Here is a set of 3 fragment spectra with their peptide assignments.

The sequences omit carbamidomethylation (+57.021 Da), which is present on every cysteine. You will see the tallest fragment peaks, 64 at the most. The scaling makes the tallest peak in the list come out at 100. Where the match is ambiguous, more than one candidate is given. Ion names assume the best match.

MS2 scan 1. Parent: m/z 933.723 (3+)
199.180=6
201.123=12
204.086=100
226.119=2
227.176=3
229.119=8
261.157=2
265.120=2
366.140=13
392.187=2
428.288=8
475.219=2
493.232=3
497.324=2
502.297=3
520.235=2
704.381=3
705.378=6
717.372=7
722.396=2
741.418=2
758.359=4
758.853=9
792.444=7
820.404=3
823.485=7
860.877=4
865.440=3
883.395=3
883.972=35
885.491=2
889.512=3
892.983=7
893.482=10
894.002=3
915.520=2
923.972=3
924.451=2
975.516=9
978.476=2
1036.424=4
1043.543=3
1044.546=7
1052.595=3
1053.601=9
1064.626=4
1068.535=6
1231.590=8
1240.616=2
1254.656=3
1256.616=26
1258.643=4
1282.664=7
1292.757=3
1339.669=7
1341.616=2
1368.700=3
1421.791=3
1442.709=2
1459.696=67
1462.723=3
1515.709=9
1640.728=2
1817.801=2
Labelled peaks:
y2: 261.157
y5: 502.297
y8: 865.440
b2: 229.119
b3: 392.187
b4: 493.232
b8: 883.395
b4-H2O: 475.219
b9-H2O: 978.476
a2: 201.123
HexNAc oxonium: 204.086
HexHexNAc oxonium: 366.140
Y0: 1256.616
Y1: 1459.696
int YT: 265.120
Proposed peptides:
* DIYTFDGALN[Glycan:HexNAc2Hex7]K selected as M+2, 0.90
Calculated monoisotopic mass: 2796.1370 Da
Intensity explained: 50%
Measured neutral mass: 2798.147 Da (M+2 peak)

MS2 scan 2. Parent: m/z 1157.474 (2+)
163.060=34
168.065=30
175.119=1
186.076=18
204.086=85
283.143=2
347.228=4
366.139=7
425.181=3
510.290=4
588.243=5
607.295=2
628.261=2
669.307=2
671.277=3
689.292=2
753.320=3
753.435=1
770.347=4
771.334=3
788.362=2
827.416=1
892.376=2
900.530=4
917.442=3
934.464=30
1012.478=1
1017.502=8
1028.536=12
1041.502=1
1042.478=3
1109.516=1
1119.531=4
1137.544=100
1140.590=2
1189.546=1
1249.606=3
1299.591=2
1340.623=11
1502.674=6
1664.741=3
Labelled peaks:
y3: 347.228
y4: 510.290
b3: 425.181
b4: 588.243
b5: 689.292
b6: 788.362
b5-H2O: 671.277
b6-H2O: 770.347
b6-NH3: 771.334
a2: 283.143
HexNAc-2H2O oxonium: 168.065
HexNAc-H2O oxonium: 186.076
HexNAc oxonium: 204.086
HexHexNAc oxonium: 366.139
Y0: 934.464
Y1: 1137.544
Y2: 1340.623
Y3: 1502.674
Proposed peptides:
* YFN[Glycan:HexNAc2Hex6]YTVK selected as M+1, 0.90
Calculated monoisotopic mass: 2311.9353 Da
Intensity explained: 77%
Measured neutral mass: 2312.933 Da (M+1 peak)

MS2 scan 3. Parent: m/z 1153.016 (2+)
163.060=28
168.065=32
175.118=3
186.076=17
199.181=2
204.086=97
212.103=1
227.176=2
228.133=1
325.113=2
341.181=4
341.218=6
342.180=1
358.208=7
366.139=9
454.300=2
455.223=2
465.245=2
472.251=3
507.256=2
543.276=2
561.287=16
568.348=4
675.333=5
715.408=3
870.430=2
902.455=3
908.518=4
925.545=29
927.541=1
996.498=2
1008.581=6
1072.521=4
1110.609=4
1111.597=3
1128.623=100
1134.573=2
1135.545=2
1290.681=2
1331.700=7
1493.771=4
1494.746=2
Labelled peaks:
y3: 358.208
y4: 472.251
b2: 227.176
b3: 341.218
b4: 454.300
b5: 568.348
y3-NH3: 341.181
y4-NH3: 455.223
a2: 199.181
HexNAc-2H2O oxonium: 168.065
HexNAc-H2O oxonium: 186.076
HexNAc oxonium: 204.086
HexHexNAc oxonium: 366.139
Y0: 925.545
Y1: 1128.623
Y2: 1331.700
Y3: 1493.771
int NP: 212.103
int LN: 228.133
int NIN: 342.180
Proposed peptides:
* LLNINPN[Glycan:HexNAc2Hex6]K selected as M+1, 0.90
Calculated monoisotopic mass: 2303.0150 Da
Intensity explained: 77%
Measured neutral mass: 2304.017 Da (M+1 peak)

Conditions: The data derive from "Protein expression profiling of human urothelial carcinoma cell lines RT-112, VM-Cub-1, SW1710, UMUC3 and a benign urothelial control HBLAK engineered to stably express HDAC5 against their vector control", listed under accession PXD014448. The sample originates from Homo sapiens. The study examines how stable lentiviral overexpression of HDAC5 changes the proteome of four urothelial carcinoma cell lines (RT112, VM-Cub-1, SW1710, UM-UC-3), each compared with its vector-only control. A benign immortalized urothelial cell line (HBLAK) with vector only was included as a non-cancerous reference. Conditions of this sample: strain: UM-UC-3; material: cultured cells; genotype: empty vector control; health: urothelial carcinoma; medium: DMEM GlutaMAX with 10% fetal calf serum. The enzyme used for digestion was trypsin. Acquisition: HCD on Q Exactive.